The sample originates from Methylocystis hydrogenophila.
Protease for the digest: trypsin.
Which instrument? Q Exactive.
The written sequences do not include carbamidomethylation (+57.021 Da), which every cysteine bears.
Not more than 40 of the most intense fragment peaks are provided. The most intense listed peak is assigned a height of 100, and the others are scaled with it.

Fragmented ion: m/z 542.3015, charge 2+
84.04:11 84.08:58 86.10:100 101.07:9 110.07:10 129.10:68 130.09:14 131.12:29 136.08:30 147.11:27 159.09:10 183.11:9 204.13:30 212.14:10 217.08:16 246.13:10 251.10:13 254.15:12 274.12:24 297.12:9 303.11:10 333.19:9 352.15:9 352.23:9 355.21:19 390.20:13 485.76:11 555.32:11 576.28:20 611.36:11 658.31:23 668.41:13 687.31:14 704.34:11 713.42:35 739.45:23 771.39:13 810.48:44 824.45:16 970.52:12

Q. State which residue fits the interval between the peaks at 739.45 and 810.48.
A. Spacing 71.03 -> alanine (A), residue mass 71.04.

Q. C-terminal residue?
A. K, that is, lysine.

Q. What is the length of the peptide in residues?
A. 10 residues long.

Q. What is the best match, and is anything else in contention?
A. ICAALTVHAK (near certain)

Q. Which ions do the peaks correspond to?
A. 84.08 = Imm-K-NH3, 86.10 = Imm-L/I, 110.07 = Imm-H, 129.10 = y1-H2O+, 130.09 = y1-NH3+, 147.11 = y1+, 246.13 = a2+, 274.12 = b2+, 303.11 = int. CAA, 355.21 = y3+, 485.76 = y9++, 555.32 = y5+, 668.41 = y6+, 739.45 = y7+, 810.48 = y8+, 970.52 = y9+

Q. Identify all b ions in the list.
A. b2.